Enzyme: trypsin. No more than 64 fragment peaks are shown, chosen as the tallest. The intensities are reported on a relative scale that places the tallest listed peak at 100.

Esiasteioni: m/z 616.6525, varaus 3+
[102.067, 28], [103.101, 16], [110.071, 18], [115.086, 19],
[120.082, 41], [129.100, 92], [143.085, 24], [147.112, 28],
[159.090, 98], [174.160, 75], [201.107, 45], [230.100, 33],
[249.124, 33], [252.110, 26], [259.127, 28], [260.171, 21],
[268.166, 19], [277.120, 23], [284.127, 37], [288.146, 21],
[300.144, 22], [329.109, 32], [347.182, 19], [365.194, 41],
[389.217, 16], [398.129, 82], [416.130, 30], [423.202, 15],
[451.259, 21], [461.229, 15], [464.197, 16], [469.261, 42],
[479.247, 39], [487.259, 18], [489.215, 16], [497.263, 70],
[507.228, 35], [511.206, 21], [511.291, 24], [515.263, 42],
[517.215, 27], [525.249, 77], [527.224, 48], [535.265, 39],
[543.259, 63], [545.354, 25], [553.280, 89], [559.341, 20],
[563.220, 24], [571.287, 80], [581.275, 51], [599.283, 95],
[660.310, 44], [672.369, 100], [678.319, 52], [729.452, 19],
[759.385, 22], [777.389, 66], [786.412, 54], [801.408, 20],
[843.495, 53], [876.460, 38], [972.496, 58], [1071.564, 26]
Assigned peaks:
147.11  y1
672.37  y5
786.41  y6
972.50  y7
1071.56  y8
252.11  b2
365.19  b3
678.32  b6
777.39  b7
876.46  b8
259.13  y2-NH3
347.18  b3-H2O
660.31  b6-H2O
759.39  b7-H2O
110.07  imm H
159.09  imm W
What it could be:
#1 HNLPDTVVWNPWIEK (99%)
Modified residues: none
Chemical formula: C87H126N22O23
Monoisotopic mass: 1846.9366 Da
Error: -0.5 ppm
Intensity explained: 28%
Backbone bonds with an ion: 8 of 14
Measured neutral mass: 1846.936 Da